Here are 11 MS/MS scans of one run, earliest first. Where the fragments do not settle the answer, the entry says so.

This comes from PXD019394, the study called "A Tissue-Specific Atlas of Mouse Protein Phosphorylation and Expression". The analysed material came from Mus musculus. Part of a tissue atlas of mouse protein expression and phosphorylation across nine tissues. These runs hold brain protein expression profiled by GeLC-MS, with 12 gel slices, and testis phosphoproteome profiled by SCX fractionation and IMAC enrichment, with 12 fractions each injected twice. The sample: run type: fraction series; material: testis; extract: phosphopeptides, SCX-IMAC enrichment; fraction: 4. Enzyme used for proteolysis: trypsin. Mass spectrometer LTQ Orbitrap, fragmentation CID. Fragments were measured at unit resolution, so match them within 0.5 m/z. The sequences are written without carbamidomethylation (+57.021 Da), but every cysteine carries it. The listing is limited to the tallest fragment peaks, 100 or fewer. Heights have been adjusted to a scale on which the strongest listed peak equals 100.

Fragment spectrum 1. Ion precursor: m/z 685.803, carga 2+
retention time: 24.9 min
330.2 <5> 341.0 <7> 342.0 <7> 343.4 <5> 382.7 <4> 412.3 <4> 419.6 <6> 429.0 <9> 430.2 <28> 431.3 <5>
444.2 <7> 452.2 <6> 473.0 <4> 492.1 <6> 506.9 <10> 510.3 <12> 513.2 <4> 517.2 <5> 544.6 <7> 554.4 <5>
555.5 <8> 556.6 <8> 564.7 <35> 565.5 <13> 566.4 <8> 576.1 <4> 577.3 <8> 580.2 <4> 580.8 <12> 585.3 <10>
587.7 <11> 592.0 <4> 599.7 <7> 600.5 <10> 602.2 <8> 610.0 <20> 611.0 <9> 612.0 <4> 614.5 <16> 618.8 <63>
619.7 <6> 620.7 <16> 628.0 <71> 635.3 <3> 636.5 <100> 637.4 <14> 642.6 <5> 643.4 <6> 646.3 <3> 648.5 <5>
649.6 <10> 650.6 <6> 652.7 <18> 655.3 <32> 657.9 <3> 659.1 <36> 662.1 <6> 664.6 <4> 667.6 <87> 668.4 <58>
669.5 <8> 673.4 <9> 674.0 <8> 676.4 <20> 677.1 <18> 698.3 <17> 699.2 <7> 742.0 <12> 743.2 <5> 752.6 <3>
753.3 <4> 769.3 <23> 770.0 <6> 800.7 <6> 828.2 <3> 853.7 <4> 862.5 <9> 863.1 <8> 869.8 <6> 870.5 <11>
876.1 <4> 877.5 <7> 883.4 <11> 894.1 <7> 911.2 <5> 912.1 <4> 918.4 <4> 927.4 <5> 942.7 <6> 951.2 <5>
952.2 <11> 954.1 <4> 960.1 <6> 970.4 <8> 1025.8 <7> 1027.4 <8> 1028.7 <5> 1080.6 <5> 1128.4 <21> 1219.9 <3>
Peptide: ELTGSNASTS[Phospho]PAR
Match probability: 75%
Also possible: ELTGSNAST[Phospho]SPAR (20%)
These differ only in where the modification sits.
Precursor neutral mass: 1369.591 Da
Peak identities for the first candidate: 412.3 y4-H3PO4, 510.3 y4, 513.2 y5-H3PO4, 564.7 y11++, 585.3 b6-NH3, 602.2 b6, 636.5 p-H3PO4++, 655.3 b7-H2O, 673.4 b7, 677.1 p-H2O++, 698.3 y6, 699.2 y6 isotope, 769.3 y7, 883.4 y8, 970.4 y9, 1027.4 y10 or b11-H3PO4, 1128.4 y11

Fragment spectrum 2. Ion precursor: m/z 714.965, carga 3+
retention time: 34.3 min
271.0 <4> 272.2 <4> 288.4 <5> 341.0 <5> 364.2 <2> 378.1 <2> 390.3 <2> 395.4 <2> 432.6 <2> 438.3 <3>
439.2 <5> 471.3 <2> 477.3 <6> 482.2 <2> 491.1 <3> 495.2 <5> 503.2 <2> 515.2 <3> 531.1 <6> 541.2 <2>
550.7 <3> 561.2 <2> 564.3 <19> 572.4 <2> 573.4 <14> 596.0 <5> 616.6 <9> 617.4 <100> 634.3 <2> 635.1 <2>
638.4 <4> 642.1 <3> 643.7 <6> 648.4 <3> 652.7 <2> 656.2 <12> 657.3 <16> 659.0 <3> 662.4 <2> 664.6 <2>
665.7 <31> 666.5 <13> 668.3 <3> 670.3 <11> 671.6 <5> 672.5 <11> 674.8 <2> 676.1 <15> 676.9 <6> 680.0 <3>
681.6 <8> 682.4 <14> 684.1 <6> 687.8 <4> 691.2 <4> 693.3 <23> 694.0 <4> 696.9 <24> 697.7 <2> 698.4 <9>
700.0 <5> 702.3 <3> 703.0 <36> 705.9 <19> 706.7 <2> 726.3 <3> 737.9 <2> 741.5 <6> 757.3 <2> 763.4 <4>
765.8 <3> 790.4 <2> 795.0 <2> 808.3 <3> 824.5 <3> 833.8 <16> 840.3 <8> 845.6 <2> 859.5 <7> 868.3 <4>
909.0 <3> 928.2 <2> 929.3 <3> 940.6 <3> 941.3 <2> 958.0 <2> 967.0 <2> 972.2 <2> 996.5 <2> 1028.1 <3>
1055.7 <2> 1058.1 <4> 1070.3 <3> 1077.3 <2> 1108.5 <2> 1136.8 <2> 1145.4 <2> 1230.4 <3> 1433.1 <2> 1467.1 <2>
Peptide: LDGPTENIS[Phospho]EDEAQSSSQR
Match probability: 90%
Precursor neutral mass: 2141.873 Da
Peak identities: 390.3 y3, 477.3 y4, 564.3 y5, 617.4 b11-H2O++, 741.5 b14-H3PO4++, 763.4 y7, 765.8 y13++, 833.8 b15++, 840.3 b8, 909.0 y17-H3PO4++, 958.0 y17++

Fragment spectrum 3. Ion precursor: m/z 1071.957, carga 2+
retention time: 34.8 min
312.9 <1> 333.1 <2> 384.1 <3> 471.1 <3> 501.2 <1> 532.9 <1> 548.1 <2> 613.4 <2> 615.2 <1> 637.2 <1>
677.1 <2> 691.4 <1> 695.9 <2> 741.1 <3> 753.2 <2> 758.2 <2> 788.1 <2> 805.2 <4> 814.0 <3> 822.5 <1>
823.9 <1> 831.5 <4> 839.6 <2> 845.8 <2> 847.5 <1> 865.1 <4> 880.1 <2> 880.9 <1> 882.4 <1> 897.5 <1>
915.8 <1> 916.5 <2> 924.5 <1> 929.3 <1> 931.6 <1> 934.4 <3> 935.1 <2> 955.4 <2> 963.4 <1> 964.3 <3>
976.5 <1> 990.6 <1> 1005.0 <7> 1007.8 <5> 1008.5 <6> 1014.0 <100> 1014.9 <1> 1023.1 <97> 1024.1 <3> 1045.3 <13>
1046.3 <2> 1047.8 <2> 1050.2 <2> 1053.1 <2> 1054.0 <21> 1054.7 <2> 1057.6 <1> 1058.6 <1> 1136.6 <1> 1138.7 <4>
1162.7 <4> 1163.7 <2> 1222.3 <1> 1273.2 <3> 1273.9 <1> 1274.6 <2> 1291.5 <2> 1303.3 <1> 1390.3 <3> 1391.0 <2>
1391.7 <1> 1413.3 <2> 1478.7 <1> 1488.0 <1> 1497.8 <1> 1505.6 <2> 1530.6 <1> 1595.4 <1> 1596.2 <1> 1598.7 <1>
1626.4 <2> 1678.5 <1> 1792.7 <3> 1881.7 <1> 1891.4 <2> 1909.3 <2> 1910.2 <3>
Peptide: [Gln->pyro-Glu]-QSNASS[Phospho]DVEVEEKETNVSK
Match probability: 75%
Also possible: [Gln->pyro-Glu]-QSNAS[Phospho]SDVEVEEKETNVSK (20%)
These differ only in where the modification sits.
Precursor neutral mass: 2141.899 Da
Peak identities for the first candidate: 333.1 y3, 384.1 b4, 471.1 b5, 548.1 y5, 805.2 y7, 831.5 y15-H3PO4++, 916.5 y8-H2O, 934.4 y8, 964.3 b9-NH3, 1023.1 p-H3PO4++, 1045.3 y9-H2O, 1046.3 y9-H2O isotope, 1162.7 y10, 1163.7 y10 isotope, 1274.6 y11-NH3, 1291.5 y11, 1505.6 y13, 1598.7 b15-H3PO4, 1792.7 b16-H2O

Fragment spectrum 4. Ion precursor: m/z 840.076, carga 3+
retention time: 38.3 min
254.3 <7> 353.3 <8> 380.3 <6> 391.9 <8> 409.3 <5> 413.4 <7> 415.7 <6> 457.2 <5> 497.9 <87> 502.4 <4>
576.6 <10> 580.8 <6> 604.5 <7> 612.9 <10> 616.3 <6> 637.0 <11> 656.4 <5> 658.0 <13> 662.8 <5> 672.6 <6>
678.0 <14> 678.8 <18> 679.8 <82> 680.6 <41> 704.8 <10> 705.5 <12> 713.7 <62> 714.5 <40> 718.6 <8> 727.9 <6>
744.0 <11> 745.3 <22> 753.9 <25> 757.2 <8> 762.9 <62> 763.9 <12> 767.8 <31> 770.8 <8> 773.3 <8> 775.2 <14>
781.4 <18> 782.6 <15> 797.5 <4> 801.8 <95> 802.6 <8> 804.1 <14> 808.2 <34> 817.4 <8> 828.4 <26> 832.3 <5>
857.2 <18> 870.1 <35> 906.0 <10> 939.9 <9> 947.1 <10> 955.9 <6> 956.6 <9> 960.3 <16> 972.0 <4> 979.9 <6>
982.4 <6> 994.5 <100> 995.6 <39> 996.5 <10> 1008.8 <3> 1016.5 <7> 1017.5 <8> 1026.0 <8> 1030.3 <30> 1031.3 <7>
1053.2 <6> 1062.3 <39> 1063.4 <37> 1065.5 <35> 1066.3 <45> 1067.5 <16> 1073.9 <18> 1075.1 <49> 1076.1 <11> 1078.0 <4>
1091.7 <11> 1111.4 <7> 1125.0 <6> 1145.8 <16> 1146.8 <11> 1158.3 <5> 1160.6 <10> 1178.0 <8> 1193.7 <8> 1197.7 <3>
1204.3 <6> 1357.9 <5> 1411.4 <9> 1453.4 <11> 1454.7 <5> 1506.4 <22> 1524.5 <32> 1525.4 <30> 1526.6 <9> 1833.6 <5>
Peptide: LSAVS[Phospho]SRPTT[Phospho]PPVAPPQAVSGPNK
Match probability: 30%
Also possible: LSAVSS[Phospho]RPTT[Phospho]PPVAPPQAVSGPNK (25%); LSAVS[Phospho]SRPT[Phospho]TPPVAPPQAVSGPNK (10%); LS[Phospho]AVSSRPTT[Phospho]PPVAPPQAVSGPNK (10%)
These differ only in where the modification sits.
Precursor neutral mass: 2517.206 Da
Peak identities for the first candidate: 353.3 b4-H2O, 497.9 y10++, 502.4 y5, 678.0 b12++, 678.8 b13-H3PO4++, 679.8 y14++, 713.7 b14-H3PO4++, 753.9 b14-H2O++, 762.9 b14++, 770.8 y15++, 773.3 y22+++, 781.4 b7, 960.3 b19-H3PO4++, 994.5 y10, 995.6 y10 isotope, 1008.8 b19++, 1062.3 b10-H3PO4, 1065.5 y11, 1160.6 b10, 1178.0 b23-NH3++ or b23-H2O++, 1453.4 b13, 1524.5 b14, 1525.4 b14 isotope

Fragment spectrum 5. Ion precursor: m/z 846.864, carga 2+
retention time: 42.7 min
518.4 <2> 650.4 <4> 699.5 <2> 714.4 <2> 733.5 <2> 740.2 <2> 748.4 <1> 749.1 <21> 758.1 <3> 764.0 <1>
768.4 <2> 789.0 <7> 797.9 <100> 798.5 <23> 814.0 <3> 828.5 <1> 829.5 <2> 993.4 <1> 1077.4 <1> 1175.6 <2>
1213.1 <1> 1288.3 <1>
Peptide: S[Phospho]QS[Phospho]REEQAVLMVR
Match probability: 90%
Precursor neutral mass: 1691.713 Da
Peak identities: 518.4 y4, 650.4 b5-H3PO4, 797.9 p-H3PO4++, 1077.4 b9-H3PO4

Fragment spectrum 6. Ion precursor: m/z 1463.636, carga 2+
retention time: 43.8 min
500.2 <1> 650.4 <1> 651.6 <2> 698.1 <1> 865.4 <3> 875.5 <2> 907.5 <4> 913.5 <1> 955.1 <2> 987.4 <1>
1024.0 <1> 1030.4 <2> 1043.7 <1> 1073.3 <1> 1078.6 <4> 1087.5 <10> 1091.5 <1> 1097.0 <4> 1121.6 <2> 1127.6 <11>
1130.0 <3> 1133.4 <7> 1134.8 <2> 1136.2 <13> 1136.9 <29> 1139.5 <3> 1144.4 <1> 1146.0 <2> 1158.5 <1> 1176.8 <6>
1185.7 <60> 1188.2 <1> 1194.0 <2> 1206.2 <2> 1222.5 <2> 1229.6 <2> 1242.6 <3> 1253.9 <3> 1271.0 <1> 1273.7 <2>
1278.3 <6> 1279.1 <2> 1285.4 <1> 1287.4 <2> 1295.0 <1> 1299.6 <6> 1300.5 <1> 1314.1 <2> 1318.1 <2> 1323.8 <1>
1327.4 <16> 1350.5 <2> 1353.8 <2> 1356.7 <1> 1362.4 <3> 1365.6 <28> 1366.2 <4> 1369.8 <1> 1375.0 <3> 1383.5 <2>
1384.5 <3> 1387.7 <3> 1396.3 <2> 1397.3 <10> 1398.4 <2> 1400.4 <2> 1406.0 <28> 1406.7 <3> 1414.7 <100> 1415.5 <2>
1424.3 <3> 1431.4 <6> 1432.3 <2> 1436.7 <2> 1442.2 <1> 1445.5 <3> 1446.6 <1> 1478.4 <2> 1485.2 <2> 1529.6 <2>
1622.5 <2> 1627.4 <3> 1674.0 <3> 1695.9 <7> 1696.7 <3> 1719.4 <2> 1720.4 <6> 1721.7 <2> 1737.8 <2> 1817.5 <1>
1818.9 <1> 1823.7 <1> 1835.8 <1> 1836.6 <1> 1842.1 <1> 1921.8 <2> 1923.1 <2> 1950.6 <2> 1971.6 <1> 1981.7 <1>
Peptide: TGDLGIPPNPEDRS[Phospho]PS[Phospho]PEPIYNSEGK
Match probability: 98%
Precursor neutral mass: 2925.257 Da
Peak identities: 865.4 b9, 1127.6 y19-H2O++, 1133.4 y10, 1136.2 y20-H3PO4++, 1136.9 y19++, 1185.7 y20++, 1206.2 b12, 1299.6 y12-H3PO4, 1327.4 y23++, 1362.4 b13, 1384.5 y24++, 1397.3 y12, 1398.4 y12 isotope, 1414.7 p-H3PO4++, 1431.4 b14-H3PO4, 1432.3 b14-H3PO4 isotope, 1622.5 y14-H3PO4, 1720.4 y14

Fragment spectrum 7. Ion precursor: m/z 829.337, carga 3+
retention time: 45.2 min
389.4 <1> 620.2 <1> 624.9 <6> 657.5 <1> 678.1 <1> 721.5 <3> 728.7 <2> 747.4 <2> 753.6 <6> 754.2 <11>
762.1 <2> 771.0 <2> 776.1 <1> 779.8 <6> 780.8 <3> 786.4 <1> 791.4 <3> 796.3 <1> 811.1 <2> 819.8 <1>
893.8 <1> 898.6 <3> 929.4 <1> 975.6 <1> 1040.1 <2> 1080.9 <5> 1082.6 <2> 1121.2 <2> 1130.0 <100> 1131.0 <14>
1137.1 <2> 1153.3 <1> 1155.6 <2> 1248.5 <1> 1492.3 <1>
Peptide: NLPSSMFVSSDDASRS[Phospho]PAS[Phospho]GEGK
Match probability: 30%
Also possible: NLPSSMFVSSDDAS[Phospho]RS[Phospho]PASGEGK (25%); NLPSSMFVSSDDAS[Phospho]RSPAS[Phospho]GEGK (5%)
These differ only in where the modification sits.
Precursor neutral mass: 2484.989 Da
Peak identities for the first candidate: 721.5 y20+++, 791.4 y22+++, 1040.1 b19-H2O++, 1080.9 y21-H3PO4++, 1130.0 y21++

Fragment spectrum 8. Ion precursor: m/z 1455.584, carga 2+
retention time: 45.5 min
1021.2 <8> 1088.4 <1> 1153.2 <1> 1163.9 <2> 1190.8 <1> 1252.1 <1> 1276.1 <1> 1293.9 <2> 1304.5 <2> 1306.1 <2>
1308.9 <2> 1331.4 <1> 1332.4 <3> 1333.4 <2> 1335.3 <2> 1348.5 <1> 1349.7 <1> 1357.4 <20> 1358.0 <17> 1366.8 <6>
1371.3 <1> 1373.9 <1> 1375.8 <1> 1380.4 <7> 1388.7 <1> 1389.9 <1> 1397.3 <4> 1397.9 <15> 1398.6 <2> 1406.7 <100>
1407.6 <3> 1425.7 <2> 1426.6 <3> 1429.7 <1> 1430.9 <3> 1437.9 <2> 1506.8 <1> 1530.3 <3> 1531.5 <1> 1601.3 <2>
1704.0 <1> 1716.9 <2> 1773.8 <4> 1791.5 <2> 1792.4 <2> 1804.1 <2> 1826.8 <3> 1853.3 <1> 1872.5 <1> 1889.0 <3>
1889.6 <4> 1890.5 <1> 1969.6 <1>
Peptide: MGQAGS[Phospho]TIS[Phospho]NSHAQPFDFPDDSQNAK
Match probability: 25%
Also possible: MGQAGS[Phospho]TISNS[Phospho]HAQPFDFPDDSQNAK (20%); MGQAGS[Phospho]T[Phospho]ISNSHAQPFDFPDDSQNAK (15%); MGQAGSTIS[Phospho]NS[Phospho]HAQPFDFPDDSQNAK (15%)
These differ only in where the modification sits.
Precursor neutral mass: 2909.153 Da
Peak identities for the first candidate: 1021.2 y9, 1380.4 y12, 1406.7 p-H3PO4++, 1530.3 b14, 1791.5 b17-H3PO4, 1792.4 b17-H3PO4 isotope, 1889.6 b17, 1890.5 b17 isotope

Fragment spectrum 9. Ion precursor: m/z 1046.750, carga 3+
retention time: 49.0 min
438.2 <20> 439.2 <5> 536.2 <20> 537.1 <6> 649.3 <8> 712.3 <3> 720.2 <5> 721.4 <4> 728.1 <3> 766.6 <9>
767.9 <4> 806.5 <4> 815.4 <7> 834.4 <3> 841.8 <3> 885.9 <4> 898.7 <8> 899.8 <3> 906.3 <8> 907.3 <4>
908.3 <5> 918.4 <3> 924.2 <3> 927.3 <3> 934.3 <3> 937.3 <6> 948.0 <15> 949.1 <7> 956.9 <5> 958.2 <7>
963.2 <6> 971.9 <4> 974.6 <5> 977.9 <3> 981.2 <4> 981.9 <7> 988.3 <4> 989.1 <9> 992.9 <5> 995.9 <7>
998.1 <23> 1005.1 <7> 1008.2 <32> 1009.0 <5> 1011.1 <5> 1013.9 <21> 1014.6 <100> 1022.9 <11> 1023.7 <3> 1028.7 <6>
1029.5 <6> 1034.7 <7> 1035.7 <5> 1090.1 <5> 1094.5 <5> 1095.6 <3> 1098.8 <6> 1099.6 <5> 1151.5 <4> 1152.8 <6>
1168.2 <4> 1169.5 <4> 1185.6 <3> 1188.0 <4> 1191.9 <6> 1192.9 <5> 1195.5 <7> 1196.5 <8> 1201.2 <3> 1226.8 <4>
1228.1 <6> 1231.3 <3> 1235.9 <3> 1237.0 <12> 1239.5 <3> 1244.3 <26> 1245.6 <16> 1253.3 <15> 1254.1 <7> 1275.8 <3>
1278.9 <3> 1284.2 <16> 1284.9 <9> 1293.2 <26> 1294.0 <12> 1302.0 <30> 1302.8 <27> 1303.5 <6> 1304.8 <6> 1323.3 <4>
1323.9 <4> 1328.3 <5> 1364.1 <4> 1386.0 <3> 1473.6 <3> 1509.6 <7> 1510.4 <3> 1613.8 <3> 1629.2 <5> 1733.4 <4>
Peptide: GPCFASDTTLHCS[Phospho]DGEGATSTWAIPS[Phospho]PR
Match probability: 65%
Also possible: GPCFAS[Phospho]DTTLHCSDGEGATSTWAIPS[Phospho]PR (25%)
These differ only in where the modification sits.
Precursor neutral mass: 3137.228 Da
Peak identities for the first candidate: 438.2 y4-H3PO4, 536.2 y4, 537.1 y4 isotope, 649.3 y5, 720.2 y6, 766.6 b14-H3PO4++, 815.4 b14++, 906.3 y7, 907.3 y7 isotope, 908.3 b16++, 937.3 b9, 1013.9 b19-H2O++, 1022.9 b19++, 1094.5 y9, 1095.6 y9 isotope, 1195.5 y10, 1196.5 b23-H3PO4++, 1245.6 b23++, 1253.3 b24-H3PO4++, 1293.2 b24-H2O++, 1302.0 b24++, 1303.5 y23++, 1509.6 y14, 1510.4 y14 isotope

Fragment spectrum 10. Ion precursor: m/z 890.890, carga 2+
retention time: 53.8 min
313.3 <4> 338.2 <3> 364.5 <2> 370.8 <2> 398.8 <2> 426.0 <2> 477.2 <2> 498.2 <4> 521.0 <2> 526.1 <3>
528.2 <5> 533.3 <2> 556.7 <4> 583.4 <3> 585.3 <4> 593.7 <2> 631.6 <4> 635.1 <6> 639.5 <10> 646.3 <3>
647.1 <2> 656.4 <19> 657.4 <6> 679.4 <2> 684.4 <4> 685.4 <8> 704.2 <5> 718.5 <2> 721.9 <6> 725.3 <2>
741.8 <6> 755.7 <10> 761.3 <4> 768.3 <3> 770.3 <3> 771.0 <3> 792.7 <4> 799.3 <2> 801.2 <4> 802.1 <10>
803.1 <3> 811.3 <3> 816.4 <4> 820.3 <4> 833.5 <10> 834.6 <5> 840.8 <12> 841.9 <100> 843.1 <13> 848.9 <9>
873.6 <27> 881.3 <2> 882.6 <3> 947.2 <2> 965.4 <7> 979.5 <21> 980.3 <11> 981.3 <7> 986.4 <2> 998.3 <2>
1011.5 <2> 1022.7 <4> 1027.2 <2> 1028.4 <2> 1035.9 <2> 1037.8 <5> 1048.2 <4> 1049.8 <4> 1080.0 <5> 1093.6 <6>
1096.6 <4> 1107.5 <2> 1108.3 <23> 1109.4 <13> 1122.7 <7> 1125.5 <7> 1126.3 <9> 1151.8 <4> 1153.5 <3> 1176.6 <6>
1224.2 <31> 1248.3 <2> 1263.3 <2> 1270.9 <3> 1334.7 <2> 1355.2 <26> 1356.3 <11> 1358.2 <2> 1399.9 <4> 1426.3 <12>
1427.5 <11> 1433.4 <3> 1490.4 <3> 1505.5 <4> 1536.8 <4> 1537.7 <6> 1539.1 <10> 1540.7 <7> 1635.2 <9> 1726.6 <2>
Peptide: IQLAMVCYS[Phospho]PDFEK
Match probability: 99%
Precursor neutral mass: 1779.765 Da
Peak identities: 338.2 b3-NH3, 521.0 y4-NH3, 635.1 y5, 656.4 b6, 657.4 b6 isotope, 704.2 y6-H3PO4, 770.3 y12++, 799.3 b7-NH3, 802.1 y6, 803.1 y6 isotope, 816.4 b7, 841.9 p-H3PO4++, 947.2 y7-H2O, 979.5 b8, 980.3 b8 isotope, 1027.2 y8-H3PO4, 1048.2 b9-H3PO4, 1108.3 y8-NH3, 1109.4 y8-NH3 isotope, 1126.3 y9-H3PO4, 1224.2 y9, 1355.2 y10, 1356.3 y10 isotope, 1426.3 y11, 1427.5 y11 isotope, 1505.5 b12

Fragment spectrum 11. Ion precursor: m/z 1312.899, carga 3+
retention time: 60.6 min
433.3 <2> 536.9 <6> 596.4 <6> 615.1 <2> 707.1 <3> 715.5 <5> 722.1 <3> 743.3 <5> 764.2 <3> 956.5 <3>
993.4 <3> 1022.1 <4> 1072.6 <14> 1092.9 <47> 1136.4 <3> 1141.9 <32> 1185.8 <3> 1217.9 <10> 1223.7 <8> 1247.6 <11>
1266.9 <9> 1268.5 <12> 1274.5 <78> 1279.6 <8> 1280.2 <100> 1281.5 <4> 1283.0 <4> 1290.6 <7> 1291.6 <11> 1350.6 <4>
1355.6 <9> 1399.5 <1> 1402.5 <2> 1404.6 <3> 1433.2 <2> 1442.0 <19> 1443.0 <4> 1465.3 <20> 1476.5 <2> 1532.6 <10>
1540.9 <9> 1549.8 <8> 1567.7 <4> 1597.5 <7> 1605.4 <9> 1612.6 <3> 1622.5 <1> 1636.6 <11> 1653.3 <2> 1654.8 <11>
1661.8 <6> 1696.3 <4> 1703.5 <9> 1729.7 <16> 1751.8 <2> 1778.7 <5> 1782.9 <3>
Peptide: GPLLFSGALSEGQFYSPPES[Phospho]FAGS[Phospho]DNESDEEVTGKK
Match probability: 75%
Also possible: GPLLFSGALSEGQFYSPPES[Phospho]FAGSDNES[Phospho]DEEVTGKK (10%)
These differ only in where the modification sits.
Precursor neutral mass: 3935.675 Da
Peak identities for the first candidate: 433.3 y4, 715.5 a8, 743.3 b8, 1072.6 b11, 1136.4 y21-H3PO4++, 1141.9 y20++, 1185.8 y21++, 1217.9 y22-H3PO4++ or y33-H2O+++, 1266.9 y22++, 1280.2 p-H3PO4+++, 1291.6 y23-H3PO4++, 1350.6 y12, 1355.6 y24-H3PO4++, 1433.2 y25++, 1476.5 y14-H3PO4, 1532.6 y27-NH3++ or y27-H2O++, 1540.9 y27++, 1549.8 b15-H2O, 1567.7 b15, 1597.5 y28++, 1612.6 y30-H3PO4++, 1636.6 b16-H2O, 1654.8 b16, 1661.8 y30++, 1696.3 y31-H2O++, 1703.5 b31++ or b32-H3PO4++, 1729.7 y32-H3PO4++, 1751.8 b17, 1778.7 y32++, 1782.9 b34-H3PO4++